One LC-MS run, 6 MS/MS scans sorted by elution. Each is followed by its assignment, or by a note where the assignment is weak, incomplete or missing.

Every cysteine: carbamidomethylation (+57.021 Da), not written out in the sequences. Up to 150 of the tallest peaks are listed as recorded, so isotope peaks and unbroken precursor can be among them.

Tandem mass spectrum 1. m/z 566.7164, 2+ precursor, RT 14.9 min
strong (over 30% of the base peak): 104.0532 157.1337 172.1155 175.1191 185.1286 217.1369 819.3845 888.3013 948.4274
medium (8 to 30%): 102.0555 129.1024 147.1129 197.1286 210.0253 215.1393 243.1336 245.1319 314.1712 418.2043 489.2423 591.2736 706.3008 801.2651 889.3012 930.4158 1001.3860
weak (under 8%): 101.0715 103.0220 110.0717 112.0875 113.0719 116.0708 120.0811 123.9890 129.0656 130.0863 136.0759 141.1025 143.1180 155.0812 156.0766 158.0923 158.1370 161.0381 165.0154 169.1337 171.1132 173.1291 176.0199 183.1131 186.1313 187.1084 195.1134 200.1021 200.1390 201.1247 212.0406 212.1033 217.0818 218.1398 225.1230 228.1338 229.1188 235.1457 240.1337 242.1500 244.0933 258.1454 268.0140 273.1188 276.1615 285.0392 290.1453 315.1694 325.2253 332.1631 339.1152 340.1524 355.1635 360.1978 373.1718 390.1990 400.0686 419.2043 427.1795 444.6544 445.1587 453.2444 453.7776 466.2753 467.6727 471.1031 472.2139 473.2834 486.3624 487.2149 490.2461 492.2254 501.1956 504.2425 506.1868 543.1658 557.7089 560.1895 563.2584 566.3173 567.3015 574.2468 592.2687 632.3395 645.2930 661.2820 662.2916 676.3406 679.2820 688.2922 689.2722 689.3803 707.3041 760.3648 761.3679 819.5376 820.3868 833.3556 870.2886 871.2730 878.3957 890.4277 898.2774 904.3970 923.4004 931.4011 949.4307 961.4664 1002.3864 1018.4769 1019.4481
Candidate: no confident match
A peptide near this m/z would explain some peaks: ALELDSNNEK (2+), giving y1 147.1129 | b2 185.1286 | b3 314.1712 | y3 390.1990 | y4 504.2425 | y5 591.2736 | y6 706.3008 | y7 819.3845 | y8 948.4274

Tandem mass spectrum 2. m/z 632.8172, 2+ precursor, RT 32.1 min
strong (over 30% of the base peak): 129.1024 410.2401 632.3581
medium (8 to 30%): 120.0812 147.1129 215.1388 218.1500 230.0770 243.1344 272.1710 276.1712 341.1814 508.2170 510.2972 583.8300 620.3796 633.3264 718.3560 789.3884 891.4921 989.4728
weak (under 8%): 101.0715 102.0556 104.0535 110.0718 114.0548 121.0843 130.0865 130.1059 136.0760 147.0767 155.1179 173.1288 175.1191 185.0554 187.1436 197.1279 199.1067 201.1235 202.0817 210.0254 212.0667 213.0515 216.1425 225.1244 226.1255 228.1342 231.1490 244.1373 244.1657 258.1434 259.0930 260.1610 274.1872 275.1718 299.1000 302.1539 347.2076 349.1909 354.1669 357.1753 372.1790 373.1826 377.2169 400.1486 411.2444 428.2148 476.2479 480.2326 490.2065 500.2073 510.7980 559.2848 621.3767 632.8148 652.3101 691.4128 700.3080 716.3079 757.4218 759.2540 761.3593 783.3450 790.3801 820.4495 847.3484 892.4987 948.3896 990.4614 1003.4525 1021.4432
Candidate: unidentified

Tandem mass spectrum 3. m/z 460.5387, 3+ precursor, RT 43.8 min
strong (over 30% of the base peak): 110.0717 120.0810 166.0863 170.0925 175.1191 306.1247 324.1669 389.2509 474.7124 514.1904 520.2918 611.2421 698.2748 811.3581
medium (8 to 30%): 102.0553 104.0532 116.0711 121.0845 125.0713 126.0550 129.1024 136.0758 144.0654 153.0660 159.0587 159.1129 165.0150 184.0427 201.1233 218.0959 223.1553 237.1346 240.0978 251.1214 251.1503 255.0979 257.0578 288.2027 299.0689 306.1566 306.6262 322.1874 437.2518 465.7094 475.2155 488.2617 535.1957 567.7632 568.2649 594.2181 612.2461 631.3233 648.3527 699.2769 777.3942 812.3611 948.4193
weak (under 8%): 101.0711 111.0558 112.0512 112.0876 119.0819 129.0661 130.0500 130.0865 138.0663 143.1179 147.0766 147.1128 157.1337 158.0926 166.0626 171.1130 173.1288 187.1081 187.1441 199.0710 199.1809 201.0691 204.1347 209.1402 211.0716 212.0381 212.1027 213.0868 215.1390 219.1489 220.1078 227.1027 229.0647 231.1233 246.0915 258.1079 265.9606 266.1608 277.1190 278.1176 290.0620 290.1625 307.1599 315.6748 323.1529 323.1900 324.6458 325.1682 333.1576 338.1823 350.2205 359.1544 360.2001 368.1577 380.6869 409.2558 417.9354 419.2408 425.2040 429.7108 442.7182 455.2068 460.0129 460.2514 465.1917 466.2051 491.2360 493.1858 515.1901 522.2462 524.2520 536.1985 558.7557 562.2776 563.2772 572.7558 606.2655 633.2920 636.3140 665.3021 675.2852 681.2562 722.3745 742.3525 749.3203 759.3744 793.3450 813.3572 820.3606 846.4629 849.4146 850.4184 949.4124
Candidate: no reliable match

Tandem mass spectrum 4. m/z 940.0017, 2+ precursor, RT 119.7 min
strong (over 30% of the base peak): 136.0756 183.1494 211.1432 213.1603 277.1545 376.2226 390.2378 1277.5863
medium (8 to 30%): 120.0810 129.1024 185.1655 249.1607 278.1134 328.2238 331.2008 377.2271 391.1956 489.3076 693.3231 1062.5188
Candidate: VLYLLSQLQQSQMAEK
Confidence in the match: 0.90
Backbone bonds with an ion: 5 of 15; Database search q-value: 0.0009; Protein's organism: Homo sapiens
Peak annotations: b2 213.1603 | b3 376.2226 | immonium Y 136.0756 | internal LYL 390.2378 | internal LY 277.1545 | y6 693.3231 | y9 1062.5188 | b4 489.3076 | y1-H2O 129.1024 | a2 185.1655 | internal LY-CO 249.1607 | b3 isotope 377.2271

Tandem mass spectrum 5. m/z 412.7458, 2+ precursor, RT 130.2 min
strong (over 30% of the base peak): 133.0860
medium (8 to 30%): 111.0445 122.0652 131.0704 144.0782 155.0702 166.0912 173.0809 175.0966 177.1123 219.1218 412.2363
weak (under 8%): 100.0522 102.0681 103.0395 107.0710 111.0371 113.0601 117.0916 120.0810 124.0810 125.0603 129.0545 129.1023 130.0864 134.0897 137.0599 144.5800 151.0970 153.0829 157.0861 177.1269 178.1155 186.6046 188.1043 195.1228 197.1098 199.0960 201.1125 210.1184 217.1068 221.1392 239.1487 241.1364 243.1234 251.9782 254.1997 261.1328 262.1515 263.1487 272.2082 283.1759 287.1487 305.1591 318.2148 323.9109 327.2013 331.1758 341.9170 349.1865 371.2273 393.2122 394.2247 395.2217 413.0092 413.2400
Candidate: no reliable match

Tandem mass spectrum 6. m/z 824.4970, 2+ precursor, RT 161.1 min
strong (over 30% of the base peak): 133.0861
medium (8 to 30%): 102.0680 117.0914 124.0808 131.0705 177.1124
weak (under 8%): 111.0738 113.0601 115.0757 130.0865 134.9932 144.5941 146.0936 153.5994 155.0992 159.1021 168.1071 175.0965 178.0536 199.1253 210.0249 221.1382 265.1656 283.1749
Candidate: unknown

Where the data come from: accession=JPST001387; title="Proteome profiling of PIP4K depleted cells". The sample was obtained from Homo sapiens. Sample conditions: strain: U2OS; material: cells. Digested with trypsin. Mass spectrometer used: Q Exactive.